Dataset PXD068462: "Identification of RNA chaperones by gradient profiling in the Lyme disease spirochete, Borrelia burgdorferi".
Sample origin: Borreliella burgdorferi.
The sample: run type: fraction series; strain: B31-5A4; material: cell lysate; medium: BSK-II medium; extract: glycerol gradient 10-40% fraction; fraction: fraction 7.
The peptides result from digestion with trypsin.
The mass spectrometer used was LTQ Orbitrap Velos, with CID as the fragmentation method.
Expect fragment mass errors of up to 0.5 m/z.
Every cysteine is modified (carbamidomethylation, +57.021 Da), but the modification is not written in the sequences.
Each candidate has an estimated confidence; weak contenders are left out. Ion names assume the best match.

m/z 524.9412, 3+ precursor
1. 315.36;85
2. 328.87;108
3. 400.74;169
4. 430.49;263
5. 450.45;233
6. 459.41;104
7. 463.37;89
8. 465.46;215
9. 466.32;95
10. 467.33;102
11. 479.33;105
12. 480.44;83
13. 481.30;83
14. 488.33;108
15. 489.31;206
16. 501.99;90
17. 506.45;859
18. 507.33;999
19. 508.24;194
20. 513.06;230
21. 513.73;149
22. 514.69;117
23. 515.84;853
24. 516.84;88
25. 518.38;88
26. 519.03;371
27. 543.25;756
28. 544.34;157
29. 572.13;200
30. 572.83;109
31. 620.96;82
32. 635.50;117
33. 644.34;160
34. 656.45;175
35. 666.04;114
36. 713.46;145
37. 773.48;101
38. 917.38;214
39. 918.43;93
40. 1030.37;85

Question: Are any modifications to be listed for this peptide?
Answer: No, none.

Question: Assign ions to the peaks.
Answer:
m/z 315.36: y3 +PAK
m/z 543.25: y5 +ID
m/z 656.45: y6 +I
m/z 328.87: y6(2+)
m/z 713.46: y7 +G
m/z 400.74: y8(2+) +S
m/z 465.46: y9(2+) +E
m/z 773.48: b6
m/z 917.38: b8 +SG
m/z 459.41: b8(2+)
m/z 515.84: b9(2+) +I
m/z 635.50: y12-H2O(2+)
m/z 450.45: b8-H2O(2+)
m/z 620.96: b11-H2O(2+)
m/z 644.34: b5 or y12(2+)
m/z 519.03: parent-H2O(3+)
m/z 544.34: y5 iso1
m/z 918.43: b8 iso1

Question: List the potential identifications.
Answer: WVNMIESGIIDPAK
Confidence: confident

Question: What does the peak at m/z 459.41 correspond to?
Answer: The signal at m/z 459.41 corresponds to b8(2+), namely the first 8 residues (WVNMIESG), charge 2+.

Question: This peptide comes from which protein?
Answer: Chaperonin GroEL (groEL, P0C923), residues 485 to 498.

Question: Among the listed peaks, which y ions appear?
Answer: y3, y5, y6, y7, y8 and y9.

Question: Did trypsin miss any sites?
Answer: Missed sites: 0.